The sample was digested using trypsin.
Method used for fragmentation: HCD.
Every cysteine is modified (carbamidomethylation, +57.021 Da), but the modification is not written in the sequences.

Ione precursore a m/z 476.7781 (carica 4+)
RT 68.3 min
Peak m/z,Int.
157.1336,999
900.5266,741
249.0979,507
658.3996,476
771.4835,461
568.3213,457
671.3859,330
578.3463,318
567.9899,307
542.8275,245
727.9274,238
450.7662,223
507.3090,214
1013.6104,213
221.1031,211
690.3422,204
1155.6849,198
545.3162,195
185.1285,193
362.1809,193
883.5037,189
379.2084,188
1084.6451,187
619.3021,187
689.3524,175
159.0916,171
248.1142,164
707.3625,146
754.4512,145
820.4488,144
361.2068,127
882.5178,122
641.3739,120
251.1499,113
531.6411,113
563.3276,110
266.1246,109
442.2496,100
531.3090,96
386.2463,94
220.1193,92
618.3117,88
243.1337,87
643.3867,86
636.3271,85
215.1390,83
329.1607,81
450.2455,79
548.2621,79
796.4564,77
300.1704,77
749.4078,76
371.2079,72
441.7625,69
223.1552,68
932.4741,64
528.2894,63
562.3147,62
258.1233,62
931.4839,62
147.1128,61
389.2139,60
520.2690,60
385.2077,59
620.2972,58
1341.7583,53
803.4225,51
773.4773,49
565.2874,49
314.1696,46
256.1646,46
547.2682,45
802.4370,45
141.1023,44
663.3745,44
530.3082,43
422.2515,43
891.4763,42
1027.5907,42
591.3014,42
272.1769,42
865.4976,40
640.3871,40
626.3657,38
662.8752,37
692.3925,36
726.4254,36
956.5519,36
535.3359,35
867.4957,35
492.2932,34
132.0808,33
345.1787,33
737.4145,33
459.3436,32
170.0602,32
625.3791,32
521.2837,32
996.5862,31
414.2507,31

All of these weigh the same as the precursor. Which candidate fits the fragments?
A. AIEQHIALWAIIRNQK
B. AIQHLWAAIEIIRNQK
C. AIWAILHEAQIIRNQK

AIQHLWAAIEIIRNQK, choice B.

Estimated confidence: 0.99
Fragment annotation:
| m/z | ion |
|---|---|
| 147.1128 | y1 |
| 389.2139 | y3 |
| 545.3162 | y4 |
| 658.3996 | y5 |
| 771.4835 | y6 |
| 386.2463 | y6++ |
| 900.5266 | y7 |
| 450.7662 | y7++ |
| 1013.6104 | y8 |
| 507.3090 | y8++ |
| 1084.6451 | y9 |
| 542.8275 | y9++ |
| 1155.6849 | y10 |
| 578.3463 | y10++ |
| 1341.7583 | y11 |
| 671.3859 | y11++ |
| 727.9274 | y12++ |
| 796.4564 | y13++ |
| 531.3090 | y13+++ |
| 185.1285 | b2 |
| 450.2455 | b4 |
| 563.3276 | b5 |
| 749.4078 | b6 |
| 820.4488 | b7 |
| 891.4763 | b8 |
| 528.2894 | y4-NH3 |
| 641.3739 | y5-NH3 |
| 754.4512 | y6-NH3 |
| 882.5178 | y7-H2O |
| 883.5037 | y7-NH3 |
| 441.7625 | y7-H2O++ |
| 442.2496 | y7-NH3++ |
| 996.5862 | y8-NH3 |
| 662.8752 | y11-NH3++ |
| 802.4370 | b7-H2O |
| 803.4225 | b7-NH3 |
| 157.1336 | a2 |
| 422.2515 | a4 |
| 535.3359 | a5 |
| 215.1390 | internal IE-CO |
| 223.1552 | internal HL-CO |
| 243.1337 | internal IE |
| 251.1499 | internal HL |
| 256.1646 | internal AAI |
| 258.1233 | internal WA |
| 266.1246 | internal QH |
| 272.1769 | internal LW-CO |
| 300.1704 | internal LW |
| 314.1696 | internal AIE |
| 329.1607 | internal WAA |
| 371.2079 | internal LWA |
| 379.2084 | internal IQH |
| 385.2077 | internal AAIE |
| 492.2932 | internal IQHL |
| 565.2874 | internal QHLW |
| 159.0916 | imm(W) |
| 531.6411 | y13+++ 13C |
| 663.3745 | y11-NH3++ 13C |